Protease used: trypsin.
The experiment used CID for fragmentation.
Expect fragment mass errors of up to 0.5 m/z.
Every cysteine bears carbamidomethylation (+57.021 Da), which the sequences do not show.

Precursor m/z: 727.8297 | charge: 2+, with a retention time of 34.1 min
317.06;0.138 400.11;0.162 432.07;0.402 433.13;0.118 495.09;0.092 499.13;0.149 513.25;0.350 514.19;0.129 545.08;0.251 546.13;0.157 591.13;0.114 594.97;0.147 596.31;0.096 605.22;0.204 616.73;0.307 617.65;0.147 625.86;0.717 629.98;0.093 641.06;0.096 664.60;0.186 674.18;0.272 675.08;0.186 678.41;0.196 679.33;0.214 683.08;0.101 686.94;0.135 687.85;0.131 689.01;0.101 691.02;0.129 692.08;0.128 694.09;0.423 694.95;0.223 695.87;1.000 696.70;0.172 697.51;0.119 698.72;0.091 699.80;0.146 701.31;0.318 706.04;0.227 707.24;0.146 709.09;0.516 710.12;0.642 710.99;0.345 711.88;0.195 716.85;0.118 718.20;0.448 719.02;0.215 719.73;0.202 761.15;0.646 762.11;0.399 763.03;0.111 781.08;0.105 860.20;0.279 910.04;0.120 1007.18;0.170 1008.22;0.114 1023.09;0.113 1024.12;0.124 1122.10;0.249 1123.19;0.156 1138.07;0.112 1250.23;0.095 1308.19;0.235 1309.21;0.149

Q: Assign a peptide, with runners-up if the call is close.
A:
1. GM[+15.9949]QDM[+15.9949]VSEIDAVK: 0.99

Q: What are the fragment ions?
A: 317.06 [y3]; 432.07 [y4]; 433.13 [y4 iso1]; 545.08 [y5]; 594.97 [b5]; 625.86 [y11²⁺]; 674.18 [y6]; 694.09 [b6]; 694.95 [b6 iso1]; 761.15 [y7]; 762.11 [y7 iso1]; 781.08 [b7]; 860.20 [y8]; 910.04 [b8]; 1007.18 [y9]; 1008.22 [y9 iso1]; 1023.09 [b9]; 1138.07 [b10]; 1250.23 [y11]; 1308.19 [b12]; 1309.21 [b12 iso1]

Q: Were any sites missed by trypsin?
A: No site was missed.